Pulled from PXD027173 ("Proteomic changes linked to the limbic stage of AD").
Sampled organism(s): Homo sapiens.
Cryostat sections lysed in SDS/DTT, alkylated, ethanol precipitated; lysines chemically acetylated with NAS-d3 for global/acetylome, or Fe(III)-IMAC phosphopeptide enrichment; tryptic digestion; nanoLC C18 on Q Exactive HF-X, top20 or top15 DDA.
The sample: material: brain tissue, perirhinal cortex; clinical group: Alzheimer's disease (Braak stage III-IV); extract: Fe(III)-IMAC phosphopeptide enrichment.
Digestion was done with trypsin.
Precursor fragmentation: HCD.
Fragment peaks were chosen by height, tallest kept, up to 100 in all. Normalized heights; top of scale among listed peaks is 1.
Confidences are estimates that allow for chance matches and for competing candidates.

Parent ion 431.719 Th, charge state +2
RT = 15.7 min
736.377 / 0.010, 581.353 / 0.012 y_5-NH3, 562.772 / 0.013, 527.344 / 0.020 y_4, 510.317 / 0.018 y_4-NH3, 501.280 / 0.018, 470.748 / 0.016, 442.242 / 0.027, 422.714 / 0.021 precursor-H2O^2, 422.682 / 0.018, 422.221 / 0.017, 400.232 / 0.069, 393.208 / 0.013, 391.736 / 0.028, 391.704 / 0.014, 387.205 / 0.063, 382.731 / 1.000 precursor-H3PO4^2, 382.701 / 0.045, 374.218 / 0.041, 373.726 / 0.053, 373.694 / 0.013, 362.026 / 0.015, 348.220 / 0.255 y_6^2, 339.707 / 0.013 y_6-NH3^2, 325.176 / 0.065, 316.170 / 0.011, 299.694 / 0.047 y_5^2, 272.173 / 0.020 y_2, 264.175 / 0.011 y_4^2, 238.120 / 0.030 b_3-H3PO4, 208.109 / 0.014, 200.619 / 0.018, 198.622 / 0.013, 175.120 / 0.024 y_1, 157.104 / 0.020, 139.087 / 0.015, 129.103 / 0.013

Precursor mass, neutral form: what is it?
Take the m/z, subtract 1.00728, multiply what remains by 2, and you get 861.423 Da.

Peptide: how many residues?
Residues: 7.

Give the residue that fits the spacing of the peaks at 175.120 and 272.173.
Here the gap is 97.053, a match for proline (P) with its residue mass of 97.053.

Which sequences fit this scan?
S(ph)PAVRPR - high

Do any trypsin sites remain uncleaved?
It has none.

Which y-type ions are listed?
y1, y2, y4, y5 and y6.